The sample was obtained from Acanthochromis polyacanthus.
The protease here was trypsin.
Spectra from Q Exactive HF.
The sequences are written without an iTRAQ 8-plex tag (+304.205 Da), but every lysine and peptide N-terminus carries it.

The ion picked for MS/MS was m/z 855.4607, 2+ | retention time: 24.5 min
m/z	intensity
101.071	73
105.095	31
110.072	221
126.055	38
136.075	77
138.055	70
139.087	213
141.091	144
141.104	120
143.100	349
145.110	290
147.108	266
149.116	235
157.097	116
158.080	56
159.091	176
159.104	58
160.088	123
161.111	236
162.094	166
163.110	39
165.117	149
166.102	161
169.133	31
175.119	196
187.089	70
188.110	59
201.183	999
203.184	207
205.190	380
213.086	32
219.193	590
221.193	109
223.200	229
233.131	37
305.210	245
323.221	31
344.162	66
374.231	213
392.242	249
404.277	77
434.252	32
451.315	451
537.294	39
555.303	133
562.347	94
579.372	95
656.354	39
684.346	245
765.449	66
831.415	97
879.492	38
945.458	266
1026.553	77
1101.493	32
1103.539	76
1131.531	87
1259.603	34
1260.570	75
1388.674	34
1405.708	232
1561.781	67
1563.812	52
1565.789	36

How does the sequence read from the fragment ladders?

Neutral precursor mass: 1708.907 Da, from m/z 855.4607 at charge 2+.

y-ion ladder, read starting at the C-terminus, from H2O plus a proton (19.018):
y1 451.315: +432.297 = K(+304.21)
y2 579.372: +128.057 = Q
y3 765.449: +186.077 = W
y4 879.492: +114.043 = N
y5 1026.553: +147.061 = F
Step from the final y ion to the whole peptide (MH+): 683.36 = an unresolved gap

Series: b; read from: N-terminus; start: a proton (1.007):
b1 392.242: +391.235 = S with the terminal +304.21
b2 555.303: +163.061 = Y
b3 684.346: +129.043 = E
b4 831.415: +147.069 = F
b5 945.458: +114.043 = N
b6 1131.531: +186.073 = W
Delta (MH+ - H2O - last b): 560.37 = tentatively K(+304.21) + Q, order unknown

SYEFNWQK is the matched peptide, and its calculated mass is 1708.903 Da.

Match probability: 99%
Ion assignments: y1 at 451.315; b5 at 945.458; b1 at 392.242; tag ion at 305.210; b3 at 684.346; imm W at 159.091; b2 at 555.303; b4 at 831.415; y2 at 579.372; y2-NH3 at 562.347; b6 at 1131.531; y5 at 1026.553; imm Y at 136.075; a6 at 1103.539; imm Q at 101.071; y3 at 765.449; b2-H2O at 537.294; a3 at 656.354; y4 at 879.492